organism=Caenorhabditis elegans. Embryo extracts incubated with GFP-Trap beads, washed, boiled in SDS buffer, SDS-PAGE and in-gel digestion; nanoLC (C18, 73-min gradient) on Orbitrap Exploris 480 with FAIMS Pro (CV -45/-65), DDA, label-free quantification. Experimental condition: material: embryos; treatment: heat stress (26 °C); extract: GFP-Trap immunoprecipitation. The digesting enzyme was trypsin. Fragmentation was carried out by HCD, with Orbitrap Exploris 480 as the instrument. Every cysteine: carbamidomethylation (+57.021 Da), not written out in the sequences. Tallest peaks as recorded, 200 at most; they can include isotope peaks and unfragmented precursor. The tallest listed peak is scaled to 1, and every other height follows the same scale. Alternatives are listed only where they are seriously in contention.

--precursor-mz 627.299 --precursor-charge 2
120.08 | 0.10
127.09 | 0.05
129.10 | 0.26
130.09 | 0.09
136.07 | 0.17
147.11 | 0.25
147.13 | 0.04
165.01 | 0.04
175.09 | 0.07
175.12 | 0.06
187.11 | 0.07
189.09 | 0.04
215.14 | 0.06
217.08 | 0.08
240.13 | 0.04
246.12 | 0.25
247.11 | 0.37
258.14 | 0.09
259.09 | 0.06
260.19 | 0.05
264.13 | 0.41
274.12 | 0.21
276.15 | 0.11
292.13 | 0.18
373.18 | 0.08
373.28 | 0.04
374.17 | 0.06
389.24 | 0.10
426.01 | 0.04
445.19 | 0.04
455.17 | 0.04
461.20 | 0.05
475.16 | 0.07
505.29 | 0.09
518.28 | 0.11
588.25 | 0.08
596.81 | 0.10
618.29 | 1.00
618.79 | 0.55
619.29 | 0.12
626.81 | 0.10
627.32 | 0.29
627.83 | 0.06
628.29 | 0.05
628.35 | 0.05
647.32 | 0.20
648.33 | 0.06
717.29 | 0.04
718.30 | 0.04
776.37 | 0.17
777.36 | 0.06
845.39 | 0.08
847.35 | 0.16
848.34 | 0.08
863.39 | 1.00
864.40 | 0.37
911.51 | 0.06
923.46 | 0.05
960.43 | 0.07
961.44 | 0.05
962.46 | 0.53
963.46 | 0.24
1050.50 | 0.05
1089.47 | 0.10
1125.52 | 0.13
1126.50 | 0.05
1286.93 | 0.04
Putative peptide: QYVSEEELEK
Confidence: 0.99
Molecular formula: C54H84N12O22
Cleavages seen: 9 of 9
Species: Caenorhabditis elegans
Labelled peaks:
mz,ion
129.10,y1-H2O
130.09,y1-NH3
136.07,imm Y
147.11,y1
187.11,VS internal
189.09,SE-CO internal
217.08,SE internal
258.14,y2-H2O
259.09,EE internal
264.13,a2
274.12,b2-H2O
276.15,y2
292.13,b2
373.18,b3-H2O
374.17,b3-NH3
389.24,y3
445.19,VSEE internal
461.20,b4-NH3
475.16,SEEE internal
518.28,y4
618.29,precursor-H2O^2
618.79,precursor-H2O^2 13C
619.29,precursor-H2O^2 13C2
647.32,y5
648.33,y5 13C
718.30,b6-H2O
776.37,y6
845.39,y7-H2O
847.35,b7-H2O
863.39,y7
864.40,y7 13C
960.43,b8-H2O
961.44,b8-H2O 13C
962.46,y8
963.46,y8 13C
1089.47,b9-H2O
1125.52,y9